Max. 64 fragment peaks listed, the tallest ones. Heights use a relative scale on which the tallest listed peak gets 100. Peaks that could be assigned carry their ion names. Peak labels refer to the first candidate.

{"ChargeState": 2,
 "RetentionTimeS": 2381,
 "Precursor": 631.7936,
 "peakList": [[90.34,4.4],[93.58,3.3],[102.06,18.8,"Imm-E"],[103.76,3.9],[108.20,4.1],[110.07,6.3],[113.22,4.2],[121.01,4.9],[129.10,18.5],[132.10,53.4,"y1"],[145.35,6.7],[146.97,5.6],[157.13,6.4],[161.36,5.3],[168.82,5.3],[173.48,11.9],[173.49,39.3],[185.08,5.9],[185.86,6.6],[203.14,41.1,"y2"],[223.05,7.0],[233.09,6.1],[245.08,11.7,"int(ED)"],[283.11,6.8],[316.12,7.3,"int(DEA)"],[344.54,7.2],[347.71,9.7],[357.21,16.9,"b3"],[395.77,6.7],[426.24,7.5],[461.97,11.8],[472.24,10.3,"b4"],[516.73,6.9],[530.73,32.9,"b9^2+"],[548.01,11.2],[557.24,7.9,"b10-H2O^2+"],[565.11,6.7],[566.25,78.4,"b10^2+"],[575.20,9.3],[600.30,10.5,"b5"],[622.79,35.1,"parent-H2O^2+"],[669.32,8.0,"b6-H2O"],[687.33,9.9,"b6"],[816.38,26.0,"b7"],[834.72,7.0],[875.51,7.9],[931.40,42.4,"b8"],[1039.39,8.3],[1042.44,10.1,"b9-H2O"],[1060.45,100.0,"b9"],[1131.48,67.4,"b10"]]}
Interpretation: KLDDQSEDEAL, high
Modifications: none | Theoretical neutral mass: 1261.5674 Da | Backbone bonds with an ion: 8 of 10 | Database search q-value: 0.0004 | From protein: Fermitin family homolog 2 (FERMT2, Q96AC1) | Residues: 154-164 | Species: Homo sapiens | Residues whose order the peaks leave open: K1-D3

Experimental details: The sample is from Homo sapiens. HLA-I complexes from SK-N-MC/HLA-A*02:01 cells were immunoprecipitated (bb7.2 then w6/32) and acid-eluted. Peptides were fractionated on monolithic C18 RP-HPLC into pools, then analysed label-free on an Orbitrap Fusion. Conditions of this sample: run type: fraction series; strain: SK-N-MC expressing HLA-A*02:01; material: cells; health: Ewing sarcoma; treatment: interferon gamma; dose: 100 IU/mL; time: 24 h; extract: HLA class I peptides (bb7.2 immunoprecipitation); fraction: 2. The experiment did not involve protease digestion of the sample. How were the spectra acquired? On Orbitrap Fusion, using HCD.